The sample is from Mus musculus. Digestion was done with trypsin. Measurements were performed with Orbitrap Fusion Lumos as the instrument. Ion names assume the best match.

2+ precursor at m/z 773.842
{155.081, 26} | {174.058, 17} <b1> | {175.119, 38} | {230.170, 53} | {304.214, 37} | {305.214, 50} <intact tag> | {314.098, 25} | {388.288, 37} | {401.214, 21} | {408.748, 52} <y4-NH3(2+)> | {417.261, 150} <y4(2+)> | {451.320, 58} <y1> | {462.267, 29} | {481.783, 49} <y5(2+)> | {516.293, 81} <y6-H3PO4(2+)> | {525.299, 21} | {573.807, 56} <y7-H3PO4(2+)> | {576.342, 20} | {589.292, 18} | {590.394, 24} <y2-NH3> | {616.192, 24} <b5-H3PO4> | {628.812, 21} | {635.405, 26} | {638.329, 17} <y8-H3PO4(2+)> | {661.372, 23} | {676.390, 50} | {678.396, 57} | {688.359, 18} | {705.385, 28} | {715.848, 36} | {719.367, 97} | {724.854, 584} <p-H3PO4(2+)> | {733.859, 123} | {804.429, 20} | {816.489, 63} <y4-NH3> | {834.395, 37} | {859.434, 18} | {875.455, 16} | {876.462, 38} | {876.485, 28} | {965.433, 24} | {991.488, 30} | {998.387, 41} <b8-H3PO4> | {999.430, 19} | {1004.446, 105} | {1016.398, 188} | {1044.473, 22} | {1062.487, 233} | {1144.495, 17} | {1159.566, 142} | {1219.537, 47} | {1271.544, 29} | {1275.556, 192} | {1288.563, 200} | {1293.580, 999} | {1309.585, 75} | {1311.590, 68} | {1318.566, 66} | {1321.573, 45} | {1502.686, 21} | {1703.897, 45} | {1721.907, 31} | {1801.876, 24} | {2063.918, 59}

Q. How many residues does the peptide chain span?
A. 9 residues.

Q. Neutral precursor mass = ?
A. The neutral mass is 1545.669 Da, from (m/z − 1.00728) × 2.

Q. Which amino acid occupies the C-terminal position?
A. It is lysine (K).

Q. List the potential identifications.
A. [Acetyl]-MEDS[Phospho]EPERK[TMTpro]
Estimated confidence: 99%
Lower-ranked matches: nothing close